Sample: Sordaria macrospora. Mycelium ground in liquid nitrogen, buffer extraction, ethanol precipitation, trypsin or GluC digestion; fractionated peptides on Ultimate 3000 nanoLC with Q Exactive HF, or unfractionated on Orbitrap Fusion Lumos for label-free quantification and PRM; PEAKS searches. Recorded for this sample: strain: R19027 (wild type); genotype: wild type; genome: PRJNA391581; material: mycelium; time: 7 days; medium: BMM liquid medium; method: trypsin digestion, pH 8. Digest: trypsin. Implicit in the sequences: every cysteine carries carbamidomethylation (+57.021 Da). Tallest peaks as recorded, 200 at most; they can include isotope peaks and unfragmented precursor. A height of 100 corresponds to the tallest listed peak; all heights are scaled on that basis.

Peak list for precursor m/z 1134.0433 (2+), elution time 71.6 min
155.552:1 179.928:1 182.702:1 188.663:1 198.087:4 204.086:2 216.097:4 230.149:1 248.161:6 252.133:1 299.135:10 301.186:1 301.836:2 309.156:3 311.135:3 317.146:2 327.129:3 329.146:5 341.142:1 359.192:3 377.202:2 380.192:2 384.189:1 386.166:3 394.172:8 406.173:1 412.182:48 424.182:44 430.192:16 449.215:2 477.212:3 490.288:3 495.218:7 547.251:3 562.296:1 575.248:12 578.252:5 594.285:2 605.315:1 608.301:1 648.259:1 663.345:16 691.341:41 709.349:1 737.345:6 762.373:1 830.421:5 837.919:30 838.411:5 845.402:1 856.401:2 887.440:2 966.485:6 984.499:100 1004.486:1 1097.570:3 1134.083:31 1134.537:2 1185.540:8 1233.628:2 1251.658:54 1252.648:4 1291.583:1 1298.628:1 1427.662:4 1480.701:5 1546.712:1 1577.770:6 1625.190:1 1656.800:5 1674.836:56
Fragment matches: 248.161 -> y2 | 377.202 -> y3 | 490.288 -> y4 | 605.315 -> y5 | 830.421 -> y7 | 887.440 -> y8 | 984.499 -> y9 | 1097.570 -> y10 | 1251.658 -> y12 | 1480.701 -> y15 | 1577.770 -> y16 | 1674.836 -> y17 | 837.919 -> y17^2 | 329.146 -> b3 | 430.192 -> b4 | 230.149 -> y2-18 | 359.192 -> y3-18 | 966.485 -> y9-18 | 1233.628 -> y12-18 | 1656.800 -> y17-18 | 311.135 -> b3-18 | 412.182 -> b4-18 | 575.248 -> b5-18 | 198.087 -> int. TN-18 | 216.097 -> int. TN | 252.133 -> int. PPG | 299.135 -> int. TNT-18 | 309.156 -> int. PPGG | 317.146 -> int. TNT | 327.129 -> int. PGGD | 341.142 -> int. PQD | 380.192 -> int. PGPQ | 424.182 -> int. PPGGD | 495.218 -> int. PGPQD | 608.301 -> int. PGPQDI
Ranked matches:
1. (ac)-ATNTYPPGGDPGIPGPQDIETK: 0.99
Elemental formula: C99H151N25O36 | Error: -1.5 ppm | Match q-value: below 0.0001 | Organism: Sordaria macrospora